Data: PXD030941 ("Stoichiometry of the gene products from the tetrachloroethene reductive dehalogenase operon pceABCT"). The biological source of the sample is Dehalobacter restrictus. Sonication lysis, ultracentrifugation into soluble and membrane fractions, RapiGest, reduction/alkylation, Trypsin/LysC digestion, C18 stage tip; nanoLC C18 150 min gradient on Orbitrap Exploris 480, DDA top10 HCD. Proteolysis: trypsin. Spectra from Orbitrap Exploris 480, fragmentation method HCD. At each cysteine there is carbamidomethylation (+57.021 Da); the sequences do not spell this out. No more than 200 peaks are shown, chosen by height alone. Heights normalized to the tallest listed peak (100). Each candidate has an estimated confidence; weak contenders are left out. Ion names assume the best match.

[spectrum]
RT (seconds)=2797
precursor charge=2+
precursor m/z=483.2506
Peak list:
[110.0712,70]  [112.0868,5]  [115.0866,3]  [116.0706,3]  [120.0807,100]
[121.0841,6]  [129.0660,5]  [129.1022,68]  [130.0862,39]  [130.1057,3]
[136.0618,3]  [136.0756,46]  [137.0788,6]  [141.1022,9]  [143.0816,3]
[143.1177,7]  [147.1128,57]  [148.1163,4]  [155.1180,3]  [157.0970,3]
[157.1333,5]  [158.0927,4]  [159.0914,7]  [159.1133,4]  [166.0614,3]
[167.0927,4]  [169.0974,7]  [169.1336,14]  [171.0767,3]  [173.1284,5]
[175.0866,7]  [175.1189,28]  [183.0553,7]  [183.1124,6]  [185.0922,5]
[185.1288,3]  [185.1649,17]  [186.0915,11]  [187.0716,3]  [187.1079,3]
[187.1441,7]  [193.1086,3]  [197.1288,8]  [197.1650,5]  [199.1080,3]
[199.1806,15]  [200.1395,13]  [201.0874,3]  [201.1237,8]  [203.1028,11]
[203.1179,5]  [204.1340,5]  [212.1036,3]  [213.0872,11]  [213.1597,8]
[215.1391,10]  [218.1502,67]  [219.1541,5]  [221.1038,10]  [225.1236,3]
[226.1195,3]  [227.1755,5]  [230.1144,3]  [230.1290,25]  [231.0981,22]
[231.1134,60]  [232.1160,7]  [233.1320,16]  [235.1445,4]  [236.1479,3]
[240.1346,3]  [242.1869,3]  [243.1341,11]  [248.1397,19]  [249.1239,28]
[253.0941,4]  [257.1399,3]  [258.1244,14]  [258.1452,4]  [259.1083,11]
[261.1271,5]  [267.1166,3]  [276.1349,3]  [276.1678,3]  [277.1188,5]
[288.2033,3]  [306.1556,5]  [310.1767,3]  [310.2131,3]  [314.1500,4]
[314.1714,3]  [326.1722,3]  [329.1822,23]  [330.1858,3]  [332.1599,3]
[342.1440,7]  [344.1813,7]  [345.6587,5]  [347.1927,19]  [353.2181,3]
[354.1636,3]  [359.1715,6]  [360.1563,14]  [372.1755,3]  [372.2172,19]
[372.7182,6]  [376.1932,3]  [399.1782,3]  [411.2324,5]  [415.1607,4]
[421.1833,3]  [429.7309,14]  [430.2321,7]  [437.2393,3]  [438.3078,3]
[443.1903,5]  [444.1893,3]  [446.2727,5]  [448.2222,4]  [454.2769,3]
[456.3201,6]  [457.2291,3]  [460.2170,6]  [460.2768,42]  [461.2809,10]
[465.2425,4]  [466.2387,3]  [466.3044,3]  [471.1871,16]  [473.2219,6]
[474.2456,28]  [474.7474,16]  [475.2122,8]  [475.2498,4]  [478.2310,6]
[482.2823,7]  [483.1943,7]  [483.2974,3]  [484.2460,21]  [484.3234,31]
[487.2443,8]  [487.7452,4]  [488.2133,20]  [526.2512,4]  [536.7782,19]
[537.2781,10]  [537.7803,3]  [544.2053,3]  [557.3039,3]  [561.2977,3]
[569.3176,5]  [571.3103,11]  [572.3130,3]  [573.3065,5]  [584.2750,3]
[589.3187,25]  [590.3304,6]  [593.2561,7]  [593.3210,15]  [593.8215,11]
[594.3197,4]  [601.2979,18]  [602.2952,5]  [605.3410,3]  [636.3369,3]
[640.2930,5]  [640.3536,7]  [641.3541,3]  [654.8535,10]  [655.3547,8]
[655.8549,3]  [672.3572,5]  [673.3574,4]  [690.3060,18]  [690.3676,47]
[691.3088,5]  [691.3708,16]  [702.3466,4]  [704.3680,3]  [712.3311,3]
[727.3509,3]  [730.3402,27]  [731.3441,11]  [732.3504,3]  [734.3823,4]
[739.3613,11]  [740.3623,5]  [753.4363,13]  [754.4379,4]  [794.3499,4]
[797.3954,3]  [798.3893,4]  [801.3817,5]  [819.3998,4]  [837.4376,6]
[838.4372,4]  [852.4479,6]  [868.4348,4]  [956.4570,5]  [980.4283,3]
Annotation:
ion	m/z
imm. F	120.0807
imm. F M+1	121.0841
y1-H2O	129.1022
y1-NH3	130.0862
y1-H2O M+1	130.1057
y1	147.1128
y1 M+1	148.1163
y2-H2O	200.1395
internal EA	201.0874
y2-NH3	201.1237
internal TE-CO	203.1028
internal TE-H2O	213.0872
internal EL-CO	215.1391
y2	218.1502
y2 M+1	219.1541
internal EL-H2O	225.1236
internal TE	231.0981
internal FT-H2O	231.1134
internal FT-H2O M+1	232.1160
internal EL	243.1341
a2	248.1397
internal FT	249.1239
b2-H2O	258.1244
b2-NH3	259.1083
b2	276.1349
internal LEA	314.1714
internal TEL-H2O	326.1722
y3-H2O	329.1822
y3-H2O M+1	330.1858
internal TEL	344.1813
y3	347.1927
internal ELE-H2O	354.1636
b3-H2O	359.1715
b3-NH3	360.1563
internal ELE	372.1755
y4	460.2768
y4 M+1	461.2809
internal TELE	473.2219
precursor-H2O(2+)	474.2456
precursor-H2O(2+) M+1	474.7474
precursor-H2O(2+) M+2	475.2498
b4-H2O	488.2133
y5-H2O	571.3103
y5-H2O M+1	572.3130
y5	589.3187
b5-H2O	601.2979
y6-H2O	672.3572
y6-H2O M+1	673.3574
y6	690.3676
y6 M+1	691.3708
b6-H2O	730.3402
b6-H2O M+1	731.3441
b6-H2O M+2	732.3504
b7-H2O	801.3817
y7	837.4376
y7 M+1	838.4372
Peptide matches: {"QFTELEAK": "almost certain"}
PTMs: none
Share of listed intensity explained: 50%
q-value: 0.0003
From protein: Citrate synthase (GQ588_13900, A0A857DNS5)
Position in protein: 226-233
Measured neutral mass: 964.487 Da
Stretches of unproven order: none